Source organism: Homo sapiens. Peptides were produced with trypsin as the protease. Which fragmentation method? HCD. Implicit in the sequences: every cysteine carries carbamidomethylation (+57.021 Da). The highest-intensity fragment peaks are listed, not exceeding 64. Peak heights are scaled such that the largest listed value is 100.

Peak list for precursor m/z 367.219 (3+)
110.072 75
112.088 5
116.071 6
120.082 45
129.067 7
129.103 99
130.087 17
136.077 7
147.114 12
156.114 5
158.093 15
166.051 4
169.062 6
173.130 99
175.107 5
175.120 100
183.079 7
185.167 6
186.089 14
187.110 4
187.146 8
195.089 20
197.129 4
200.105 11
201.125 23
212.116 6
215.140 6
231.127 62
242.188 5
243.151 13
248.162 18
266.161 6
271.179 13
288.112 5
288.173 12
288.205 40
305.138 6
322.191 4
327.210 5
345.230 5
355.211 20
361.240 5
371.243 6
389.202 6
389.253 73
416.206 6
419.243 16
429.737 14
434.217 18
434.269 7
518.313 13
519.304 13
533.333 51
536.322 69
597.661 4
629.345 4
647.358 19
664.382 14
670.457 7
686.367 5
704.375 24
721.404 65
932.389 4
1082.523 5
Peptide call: LKHGQFTLR (confidence 98%)
Chemical formula: C50H82N16O12 | Matched intensity: 53% | Cleavages seen: 7 of 8 | Protein: Signal recognition particle subunit SRP54 (SRP54, P61011) | Protein positions: 322-330
Peaks accounted for: 110.072 imm(H) | 112.088 imm(R-17) | 120.082 imm(F) | 158.093 y1-17 | 175.120 y1 | 186.089 internal GQ | 187.146 internal TL-28 | 195.089 internal HG | 197.129 internal TL-18 | 215.140 internal TL | 242.188 b2 | 266.161 internal KH | 271.179 y2-17 | 288.205 y2 | 361.240 b3-18 | 371.243 y3-18 | 389.253 y3 | 419.243 b4-17 | 429.737 y7(2+) | 518.313 y4-18 | 536.322 y4 | 647.358 y5-17 | 664.382 y5 | 704.375 y6-17 | 721.404 y6